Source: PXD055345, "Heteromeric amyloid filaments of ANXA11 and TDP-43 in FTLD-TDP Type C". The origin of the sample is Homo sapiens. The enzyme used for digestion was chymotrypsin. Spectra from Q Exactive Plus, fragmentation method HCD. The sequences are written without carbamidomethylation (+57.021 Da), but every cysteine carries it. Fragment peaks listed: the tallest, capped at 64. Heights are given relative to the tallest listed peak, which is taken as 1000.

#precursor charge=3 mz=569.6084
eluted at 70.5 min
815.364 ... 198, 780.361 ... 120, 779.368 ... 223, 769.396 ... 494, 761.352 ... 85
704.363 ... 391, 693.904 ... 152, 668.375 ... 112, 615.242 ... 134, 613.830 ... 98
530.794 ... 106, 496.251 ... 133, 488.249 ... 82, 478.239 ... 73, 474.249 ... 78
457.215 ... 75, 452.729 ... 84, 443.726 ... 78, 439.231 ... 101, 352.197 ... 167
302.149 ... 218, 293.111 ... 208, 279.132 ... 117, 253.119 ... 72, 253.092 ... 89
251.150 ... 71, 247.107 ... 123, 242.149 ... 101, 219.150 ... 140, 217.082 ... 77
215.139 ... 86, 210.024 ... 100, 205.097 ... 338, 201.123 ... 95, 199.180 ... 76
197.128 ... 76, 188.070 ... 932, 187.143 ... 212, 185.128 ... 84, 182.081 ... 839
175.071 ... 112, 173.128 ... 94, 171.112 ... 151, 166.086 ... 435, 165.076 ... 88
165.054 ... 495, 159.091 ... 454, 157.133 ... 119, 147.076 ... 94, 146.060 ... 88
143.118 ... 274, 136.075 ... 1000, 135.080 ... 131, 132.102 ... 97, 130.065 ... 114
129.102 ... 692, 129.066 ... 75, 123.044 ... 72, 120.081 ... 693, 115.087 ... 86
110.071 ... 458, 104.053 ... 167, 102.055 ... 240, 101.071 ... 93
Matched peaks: 205.097 y1+ +W; 815.364 y7+; 215.139 b2+ +TI; 352.197 b3+ +H; 439.231 b4+ +S; 496.251 b5+ +G; 779.368 b8+ +PEG; 197.128 b2-H2O+; 478.239 b5-H2O+; 761.352 b8-H2O+; 187.143 a2+; 102.055 E immonium; 110.071 H immonium; 159.091 W immonium
Best match: TIHSGPEGLSIHDGTW
Est. probability: 0.99
Modified residues: none
Precursor error: -1.5 ppm
Backbone bonds with an ion: 7 of 15
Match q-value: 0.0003
Measured neutral mass: 1705.803 Da
Residues whose order the peaks leave open: T1-I2, P6-G8, S10-T15